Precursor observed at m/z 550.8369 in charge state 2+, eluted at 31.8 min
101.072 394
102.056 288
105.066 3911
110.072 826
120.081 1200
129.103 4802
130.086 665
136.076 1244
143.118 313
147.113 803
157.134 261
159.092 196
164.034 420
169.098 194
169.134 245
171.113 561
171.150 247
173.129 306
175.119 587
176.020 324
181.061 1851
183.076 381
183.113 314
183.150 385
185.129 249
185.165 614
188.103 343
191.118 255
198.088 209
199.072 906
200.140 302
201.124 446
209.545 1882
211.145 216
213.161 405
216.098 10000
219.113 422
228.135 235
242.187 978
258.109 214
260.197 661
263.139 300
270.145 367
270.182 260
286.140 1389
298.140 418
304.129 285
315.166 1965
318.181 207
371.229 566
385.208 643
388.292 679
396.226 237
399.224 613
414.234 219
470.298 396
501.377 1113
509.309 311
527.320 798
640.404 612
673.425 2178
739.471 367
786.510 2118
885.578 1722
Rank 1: SQVLGDLKLK
Conf.: 99%
Theoretical neutral mass: 1099.6601 Da; Mass error: -0.8 ppm; Share of listed intensity explained: 63%; Bonds covered: 7 of 9
Fragment annotation: immonium Q (101.072), y1-H2O (129.103), y1-NH3 (130.086), internal LG-CO (143.118), y1 (147.113), internal LG (171.113), internal VL-CO (185.165), a2 (188.103), b2-H2O (198.088), b2-NH3 (199.072), internal QV-CO (200.140), internal VL (213.161), b2 (216.098), internal QV (228.135), y2-H2O (242.187), y2 (260.197), internal VLG (270.182), internal LGD (286.140), b3-NH3 (298.140), b3 (315.166), internal VLGD (385.208), y3 (388.292), internal LGDL (399.224), internal GDLK (414.234), internal DLKL (470.298), y4 (501.377), y6 (673.425), y7 (786.510), y8 (885.578)

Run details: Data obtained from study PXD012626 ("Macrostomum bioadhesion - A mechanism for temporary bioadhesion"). The sample was taken from Macrostomum lignano. Conditions of this sample: strain: DV1. Digested with trypsin. Instrument and fragmentation method: Q Exactive, HCD.